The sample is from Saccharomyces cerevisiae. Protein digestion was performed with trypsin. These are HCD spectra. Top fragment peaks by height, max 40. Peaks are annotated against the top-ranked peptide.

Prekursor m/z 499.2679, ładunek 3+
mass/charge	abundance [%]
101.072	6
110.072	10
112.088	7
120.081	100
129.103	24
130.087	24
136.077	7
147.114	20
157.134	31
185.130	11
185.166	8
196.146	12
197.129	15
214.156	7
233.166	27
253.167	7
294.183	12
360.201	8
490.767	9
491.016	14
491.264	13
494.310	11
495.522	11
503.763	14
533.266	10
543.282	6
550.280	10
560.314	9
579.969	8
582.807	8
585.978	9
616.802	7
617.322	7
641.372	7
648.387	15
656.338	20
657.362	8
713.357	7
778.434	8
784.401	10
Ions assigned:
  360.201 y3 +GQR
  560.314 y5 +SL
  657.362 y6 +P
  533.266 y10++
  582.807 y11++ +V
  656.338 y12++ +F
  185.130 b2 +AL
  543.282 y5-NH3
  157.134 a2
  101.072 immonium Q
  112.088 immonium R-NH3
  120.081 immonium F
What it could be:
- ALFVTVDAPSLGQR and a sodium ion in place of a proton (+21.982 Da), position not fixed by the fragments (prob. 40%)
- another sequence or form (prob. 60%)